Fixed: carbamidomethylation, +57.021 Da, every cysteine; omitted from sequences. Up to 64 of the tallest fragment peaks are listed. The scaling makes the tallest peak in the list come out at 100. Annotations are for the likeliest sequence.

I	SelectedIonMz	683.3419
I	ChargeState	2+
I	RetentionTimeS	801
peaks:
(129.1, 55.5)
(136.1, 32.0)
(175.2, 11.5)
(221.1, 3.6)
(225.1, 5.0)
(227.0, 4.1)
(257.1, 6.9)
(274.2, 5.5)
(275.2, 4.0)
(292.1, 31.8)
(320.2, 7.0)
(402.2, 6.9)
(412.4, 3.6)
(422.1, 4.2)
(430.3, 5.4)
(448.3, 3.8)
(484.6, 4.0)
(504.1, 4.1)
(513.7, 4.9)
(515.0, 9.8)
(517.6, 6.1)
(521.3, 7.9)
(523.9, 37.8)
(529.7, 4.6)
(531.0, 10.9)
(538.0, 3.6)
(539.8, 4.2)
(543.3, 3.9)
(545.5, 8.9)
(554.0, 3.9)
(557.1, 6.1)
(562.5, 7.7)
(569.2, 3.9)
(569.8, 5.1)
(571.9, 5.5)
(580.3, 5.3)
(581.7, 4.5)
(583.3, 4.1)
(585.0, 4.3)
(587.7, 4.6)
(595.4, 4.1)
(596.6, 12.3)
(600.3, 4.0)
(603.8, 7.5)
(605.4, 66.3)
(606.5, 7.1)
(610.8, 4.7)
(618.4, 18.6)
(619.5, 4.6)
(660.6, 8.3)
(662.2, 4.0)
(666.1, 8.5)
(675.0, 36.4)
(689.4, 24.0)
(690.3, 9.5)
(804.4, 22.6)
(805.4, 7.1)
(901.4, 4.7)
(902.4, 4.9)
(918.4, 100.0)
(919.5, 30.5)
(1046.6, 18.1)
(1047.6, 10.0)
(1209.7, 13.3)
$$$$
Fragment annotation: 129.1 = a_2 | 136.1 = imm Y | 175.2 = y_1 | 274.2 = y_2 | 292.1 = a_3 | 320.2 = b_3 | 402.2 = y_3 | 430.3 = b_4-H2O | 448.3 = b_4 | 515.0 = y_9-H2O++ | 523.9 = y_9++ | 545.5 = b_5-NH3 | 562.5 = b_5 | 596.6 = b_11++ or y_10-H2O++ | 600.3 = y_5-H2O | 605.4 = y_10++ | 618.4 = y_5 | 619.5 = y_5 isotope | 689.4 = y_6 | 690.3 = y_6 isotope | 804.4 = y_7 | 805.4 = y_7 isotope | 918.4 = y_8 | 919.5 = y_8 isotope | 1046.6 = y_9 | 1047.6 = y_9 isotope | 1209.7 = y_10
Plausible peptides:
1. GVYKNDASEQVR (99%)
PTMs: none
Elemental formula: C57H92N18O21
Monoisotopic mass: 1364.6684 Da
Precursor error: +0.6 ppm
Taxon: Methylorubrum extorquens
Precursor neutral mass: 1364.669 Da
Order not shown by the fragments: G1-V2, S8-E9

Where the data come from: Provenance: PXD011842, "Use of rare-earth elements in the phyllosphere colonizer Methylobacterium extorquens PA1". Organism(s): Methylorubrum extorquens PA1. Sample details: strain: PA1; material: bacterial cells. Digestion protease: trypsin. Instrument and fragmentation method: Orbitrap Fusion, HCD. Fragment masses are of low resolution, good to about 0.5 m/z.